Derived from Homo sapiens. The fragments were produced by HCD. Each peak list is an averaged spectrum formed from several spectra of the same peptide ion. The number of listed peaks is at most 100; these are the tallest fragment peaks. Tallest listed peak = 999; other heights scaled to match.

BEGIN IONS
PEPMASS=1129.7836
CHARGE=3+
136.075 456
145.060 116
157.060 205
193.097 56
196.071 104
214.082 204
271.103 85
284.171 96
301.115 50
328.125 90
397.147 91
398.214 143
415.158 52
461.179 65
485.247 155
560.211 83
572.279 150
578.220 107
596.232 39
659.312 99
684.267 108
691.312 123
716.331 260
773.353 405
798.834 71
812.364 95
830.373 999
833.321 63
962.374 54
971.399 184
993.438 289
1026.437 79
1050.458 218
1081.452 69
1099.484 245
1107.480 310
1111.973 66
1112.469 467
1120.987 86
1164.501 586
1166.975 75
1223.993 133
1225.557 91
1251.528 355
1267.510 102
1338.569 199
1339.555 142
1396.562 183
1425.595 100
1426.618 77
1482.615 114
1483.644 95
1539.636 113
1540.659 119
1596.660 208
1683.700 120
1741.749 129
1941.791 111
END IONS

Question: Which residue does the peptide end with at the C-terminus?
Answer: Lysine, symbol K.

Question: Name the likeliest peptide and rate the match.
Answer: GSSSGGYGGGSSGGGGGGYGGGSSGGGSSSGGGYGGGSSSGGHK [confident]

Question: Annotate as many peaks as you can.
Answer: 136.075 imm. Y | 145.060 b2 | 214.082 b3-H2O | 284.171 y2 | 301.115 b4-H2O | 398.214 y4 | 415.158 b6-H2O | 485.247 y5 | 572.279 y6 | 578.220 b7-H2O | 596.232 b7 | 659.312 y7 | 716.331 y8 | 773.353 y9 | 798.834 y20^2 | 812.364 y10-H2O | 830.373 y10 | 971.399 y25^2 | 993.438 y11 | 1050.458 y12 | 1107.480 y13 | 1164.501 y14 | 1166.975 y30^2 | 1223.993 y32^2 | 1251.528 y15 | 1267.510 y33^2 | 1338.569 y16 | 1339.555 y16+i | 1396.562 y37^2 | 1425.595 y17 | 1426.618 y17+i | 1482.615 y18 | 1539.636 y19 | 1540.659 y19+i | 1596.660 y20 | 1683.700 y21 | 1941.791 y25

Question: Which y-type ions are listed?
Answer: y2, y4, y5, y6, y7, y8, y9, y10, y11, y12, y13, y14, y15, y16, y17, y18, y19, y20, y21, y25, y30, y32, y33 and y37.

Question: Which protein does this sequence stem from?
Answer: Keratin, type I cytoskeletal 10 (KRT10, P13645), residues 524 to 567.

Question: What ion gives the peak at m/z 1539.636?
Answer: At m/z 1539.636 the ion is y19, which denotes the last 19 residues (GGSSSGGGYGGGSSSGGHK), charge 1+.

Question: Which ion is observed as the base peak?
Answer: The peak at m/z 830.373 is assigned to y10, which represents the last 10 residues (GGGSSSGGHK), charge 1+.